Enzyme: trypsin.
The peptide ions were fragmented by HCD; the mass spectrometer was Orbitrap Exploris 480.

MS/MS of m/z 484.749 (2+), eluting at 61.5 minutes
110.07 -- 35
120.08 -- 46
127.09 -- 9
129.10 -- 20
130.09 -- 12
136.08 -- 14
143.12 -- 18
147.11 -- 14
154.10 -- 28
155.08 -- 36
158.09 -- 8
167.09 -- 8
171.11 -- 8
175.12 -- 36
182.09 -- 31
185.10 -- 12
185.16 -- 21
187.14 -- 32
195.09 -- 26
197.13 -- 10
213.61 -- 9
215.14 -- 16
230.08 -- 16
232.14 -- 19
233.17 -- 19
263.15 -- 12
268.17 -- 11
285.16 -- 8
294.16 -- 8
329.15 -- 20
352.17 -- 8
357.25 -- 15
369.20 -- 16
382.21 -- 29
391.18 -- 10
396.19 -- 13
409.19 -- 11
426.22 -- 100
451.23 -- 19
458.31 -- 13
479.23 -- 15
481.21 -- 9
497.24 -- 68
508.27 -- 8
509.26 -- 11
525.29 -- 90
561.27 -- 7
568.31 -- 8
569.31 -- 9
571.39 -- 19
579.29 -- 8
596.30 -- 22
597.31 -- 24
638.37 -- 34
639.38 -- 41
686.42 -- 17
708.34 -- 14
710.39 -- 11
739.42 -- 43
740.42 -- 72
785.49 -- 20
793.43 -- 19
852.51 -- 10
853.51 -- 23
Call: FIFGPEMK 0.90
Chemical formula: C47H69N9O11S | Monoisotopic mass: 967.4837 Da | Stretches of unproven order: F1-I2, G4-M7
Explained peaks: 147.11 [y1]; 561.27 [y5]; 708.34 [y6]; 129.10 [y1-H2O]; 130.09 [y1-NH3]; 233.17 [a2]; 120.08 [F immonium]